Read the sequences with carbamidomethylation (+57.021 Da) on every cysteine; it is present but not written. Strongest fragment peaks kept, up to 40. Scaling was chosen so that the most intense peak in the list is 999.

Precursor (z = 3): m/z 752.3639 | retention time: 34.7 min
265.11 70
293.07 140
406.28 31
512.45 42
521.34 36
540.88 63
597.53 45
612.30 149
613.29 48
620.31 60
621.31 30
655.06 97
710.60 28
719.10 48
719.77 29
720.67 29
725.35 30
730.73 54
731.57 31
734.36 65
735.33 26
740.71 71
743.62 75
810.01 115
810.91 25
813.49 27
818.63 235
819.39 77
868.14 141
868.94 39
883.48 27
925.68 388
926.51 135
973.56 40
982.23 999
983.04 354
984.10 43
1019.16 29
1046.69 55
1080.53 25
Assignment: YEIDVQAQDLGPNSIPAHCK, very high
Modifications: only the fixed ones; Elemental formula: C97H151N27O33S; Calculated monoisotopic mass: 2254.0688 Da; Explained intensity: 67%; Bond coverage: 10 of 19; Peptide ends: one end was not made by the enzyme
Peak identities: 265.11 -> a2, 293.07 -> b2, 406.28 -> b3, 512.45 -> y9(2+), 521.34 -> b4, 540.88 -> y10(2+), 597.53 -> y11(2+), 612.30 -> y5, 613.29 -> y5 M+1, 620.31 -> b5, 621.31 -> b5 M+1, 655.06 -> y12(2+) or y18(3+), 719.10 -> y13(2+), 725.35 -> y6, 813.49 -> b15-18(2+), 818.63 -> y15(2+), 868.14 -> y16(2+), 925.68 -> y17(2+), 982.23 -> y18(2+), 1080.53 -> y10

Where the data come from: Instrument = Orbitrap Fusion ETD; fragmentation = CID. Fragments were measured at unit resolution, so match them within 0.5 m/z. Origin: chemical peptide synthesis.